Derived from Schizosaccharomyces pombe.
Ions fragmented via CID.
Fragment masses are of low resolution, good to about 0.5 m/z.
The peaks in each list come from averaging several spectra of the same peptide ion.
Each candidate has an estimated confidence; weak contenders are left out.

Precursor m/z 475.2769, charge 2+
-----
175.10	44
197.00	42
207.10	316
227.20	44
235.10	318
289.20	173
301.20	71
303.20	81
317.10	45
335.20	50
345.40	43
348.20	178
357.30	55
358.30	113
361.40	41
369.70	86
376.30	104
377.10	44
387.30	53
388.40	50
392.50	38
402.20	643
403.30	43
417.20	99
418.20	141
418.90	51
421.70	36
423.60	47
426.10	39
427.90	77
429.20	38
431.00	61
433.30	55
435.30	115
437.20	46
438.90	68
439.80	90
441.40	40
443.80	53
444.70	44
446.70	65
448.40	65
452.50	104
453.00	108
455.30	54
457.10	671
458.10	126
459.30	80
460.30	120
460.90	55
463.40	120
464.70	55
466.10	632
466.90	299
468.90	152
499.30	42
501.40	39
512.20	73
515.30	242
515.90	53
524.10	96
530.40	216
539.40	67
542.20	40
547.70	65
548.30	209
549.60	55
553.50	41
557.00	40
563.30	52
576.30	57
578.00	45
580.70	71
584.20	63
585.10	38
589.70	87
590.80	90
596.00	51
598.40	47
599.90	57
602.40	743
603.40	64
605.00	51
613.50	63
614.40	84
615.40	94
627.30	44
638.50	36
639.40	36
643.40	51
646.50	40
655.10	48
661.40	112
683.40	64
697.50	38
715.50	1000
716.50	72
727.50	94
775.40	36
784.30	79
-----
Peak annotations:
175.10  y1
289.20  y2
402.20  y3
515.30  y4
602.40  y5
715.50  y6
358.30  y6++
235.10  b2
348.20  b3
435.30  b4
548.30  b5
661.40  b6
775.40  b7
417.20  b4-H2O
530.40  b5-H2O
643.40  b6-H2O
207.10  a2
466.10  parent-H2O++
403.30  y3 13C
603.40  y5 13C
716.50  y6 13C
Peptide candidates: {"SFLSLINR": "very strong, 99%"}
PTMs: none
Formula: C43H72N12O12
Protein match: Anaphase spindle elongation protein 1 (ase1, Q9HDY1)
Residues: 376-383